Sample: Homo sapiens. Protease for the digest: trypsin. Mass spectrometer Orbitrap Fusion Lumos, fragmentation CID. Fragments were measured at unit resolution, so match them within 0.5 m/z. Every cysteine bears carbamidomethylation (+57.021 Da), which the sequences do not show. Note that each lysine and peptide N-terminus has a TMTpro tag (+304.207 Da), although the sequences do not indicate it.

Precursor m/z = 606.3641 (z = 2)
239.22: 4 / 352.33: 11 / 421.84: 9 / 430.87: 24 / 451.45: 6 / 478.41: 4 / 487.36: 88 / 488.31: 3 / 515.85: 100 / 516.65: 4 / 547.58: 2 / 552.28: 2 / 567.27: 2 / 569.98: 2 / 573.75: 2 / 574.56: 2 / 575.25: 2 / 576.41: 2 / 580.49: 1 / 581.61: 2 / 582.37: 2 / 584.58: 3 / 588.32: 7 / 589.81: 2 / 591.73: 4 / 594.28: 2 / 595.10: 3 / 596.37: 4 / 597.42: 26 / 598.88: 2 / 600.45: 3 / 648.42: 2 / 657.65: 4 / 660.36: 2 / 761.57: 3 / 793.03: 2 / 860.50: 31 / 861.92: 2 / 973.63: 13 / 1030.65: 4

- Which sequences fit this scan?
  LLETVLGY (99%)

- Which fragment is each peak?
  239.22 y2, 352.33 y3, 451.45 y4, 597.42 prec-H2O(2+), 660.36 b3, 761.57 b4, 860.50 b5, 973.63 b6, 1030.65 b7

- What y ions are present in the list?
  y2, y3 and y4.

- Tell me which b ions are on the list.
  b3, b4, b5, b6 and b7.